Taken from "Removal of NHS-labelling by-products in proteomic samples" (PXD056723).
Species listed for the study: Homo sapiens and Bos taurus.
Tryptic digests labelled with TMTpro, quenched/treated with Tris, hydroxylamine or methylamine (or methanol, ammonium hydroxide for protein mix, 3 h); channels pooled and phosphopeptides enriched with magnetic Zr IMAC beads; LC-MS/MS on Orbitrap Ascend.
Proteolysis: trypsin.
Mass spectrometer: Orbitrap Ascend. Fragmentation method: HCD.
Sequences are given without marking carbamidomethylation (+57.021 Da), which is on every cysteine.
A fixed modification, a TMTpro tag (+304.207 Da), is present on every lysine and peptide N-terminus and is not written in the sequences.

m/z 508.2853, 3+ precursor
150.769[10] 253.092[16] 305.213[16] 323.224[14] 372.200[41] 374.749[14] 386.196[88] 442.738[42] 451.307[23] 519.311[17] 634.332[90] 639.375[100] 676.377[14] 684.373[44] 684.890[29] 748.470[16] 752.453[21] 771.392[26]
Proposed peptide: VDDHLMGK
Probability: 99%
Molecular formula: C54[13C]14H113N13[15N]4O19S
Theoretical neutral mass: 1521.8470 Da
Explained intensity: 71%
Backbone bonds with an ion: 5 of 7
Matched peaks: 253.092 -> internal DH; 305.213 -> whole tag; 386.196 -> b4++; 442.738 -> b5++; 451.307 -> y1+; 519.311 -> b2+; 634.332 -> b3+; 639.375 -> y3+; 752.453 -> y4+; 771.392 -> b4+